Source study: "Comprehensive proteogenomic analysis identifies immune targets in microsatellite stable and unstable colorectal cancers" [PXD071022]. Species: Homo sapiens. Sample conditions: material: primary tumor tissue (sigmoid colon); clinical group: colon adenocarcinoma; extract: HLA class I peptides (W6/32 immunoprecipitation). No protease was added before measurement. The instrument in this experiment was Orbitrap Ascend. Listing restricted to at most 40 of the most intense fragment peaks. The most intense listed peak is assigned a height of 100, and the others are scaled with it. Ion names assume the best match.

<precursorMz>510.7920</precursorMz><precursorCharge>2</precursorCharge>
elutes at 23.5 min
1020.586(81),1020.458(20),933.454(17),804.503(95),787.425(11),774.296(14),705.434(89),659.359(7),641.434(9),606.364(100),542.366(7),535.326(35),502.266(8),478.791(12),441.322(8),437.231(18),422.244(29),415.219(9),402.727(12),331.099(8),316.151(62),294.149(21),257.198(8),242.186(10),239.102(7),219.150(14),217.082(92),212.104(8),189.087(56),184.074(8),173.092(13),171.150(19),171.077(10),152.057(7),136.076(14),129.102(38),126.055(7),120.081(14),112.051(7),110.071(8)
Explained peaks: 189.09 a2, 217.08 b2, 242.19 int IK, 257.20 int KK, 294.15 y2, 316.15 b3, 415.22 b4, 422.24 y3, 441.32 int AIKK, 478.79 precursor-CH4SO^2+, 535.33 y4, 542.37 y5-CH4SO, 606.36 y5, 641.43 y6-CH4SO, 705.43 y6, 804.50 y7
Peptide: SEVVAIKKM(ox)
Certainty: 0.99
Formula: C44H81N11O14S | Theoretical neutral mass: 1019.5685 Da | Mass error: +0.9 ppm | Intensity explained: 63% | Measured neutral mass: 1019.569 Da | Order not shown by the fragments: S1-E2, K8-M9